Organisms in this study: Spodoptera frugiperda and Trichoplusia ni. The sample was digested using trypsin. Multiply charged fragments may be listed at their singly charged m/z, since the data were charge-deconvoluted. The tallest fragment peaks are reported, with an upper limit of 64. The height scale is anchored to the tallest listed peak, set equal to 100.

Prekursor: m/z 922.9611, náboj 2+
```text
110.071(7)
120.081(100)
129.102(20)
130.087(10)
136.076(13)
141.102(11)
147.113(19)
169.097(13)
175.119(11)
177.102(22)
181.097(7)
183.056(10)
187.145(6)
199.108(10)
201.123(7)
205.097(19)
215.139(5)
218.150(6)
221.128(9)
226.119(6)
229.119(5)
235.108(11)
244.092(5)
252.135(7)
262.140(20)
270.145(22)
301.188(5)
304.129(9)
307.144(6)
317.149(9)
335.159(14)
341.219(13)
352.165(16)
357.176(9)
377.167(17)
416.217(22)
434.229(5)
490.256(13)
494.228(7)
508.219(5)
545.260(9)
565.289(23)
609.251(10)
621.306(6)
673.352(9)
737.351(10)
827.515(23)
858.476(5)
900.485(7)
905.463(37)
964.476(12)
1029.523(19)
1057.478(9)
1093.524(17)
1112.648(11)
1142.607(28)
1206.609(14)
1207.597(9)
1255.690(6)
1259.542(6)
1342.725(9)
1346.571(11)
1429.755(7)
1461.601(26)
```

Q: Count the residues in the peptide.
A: The peptide has 16 residues.

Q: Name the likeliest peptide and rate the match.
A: GFFSSIIENIKDEM(ox)AK (very likely)

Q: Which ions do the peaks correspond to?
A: imm. F at 120.08 | y1-18 at 129.10 | y1-17 at 130.09 | y1 at 147.11 | a2 at 177.10 | y2-17 at 201.12 | b2 at 205.10 | y2 at 218.15 | y3-64 at 301.19 | b3 at 352.17 | internal IEN at 357.18 | y4 at 494.23 | b5-18 at 508.22 | y5-64 at 545.26 | y5 at 609.25 | b6-18 at 621.31 | y6-64 at 673.35 | y6 at 737.35 | y8-64 at 900.49 | y8 at 964.48 | y9-64 at 1029.52 | y9 at 1093.52 | y10-64 at 1142.61 | y10 at 1206.61 | y11-64 at 1255.69 | y12-64 at 1342.73 | y13-64 at 1429.76

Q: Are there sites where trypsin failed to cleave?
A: The sequence shows 1: after K11.

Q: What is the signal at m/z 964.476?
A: For m/z 964.476, the assignment is y8: the last 8 residues (NIKDEMAK), charge 1+.

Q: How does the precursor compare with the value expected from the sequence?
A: We calculate m/z 922.9586, so the error is +2.7 ppm.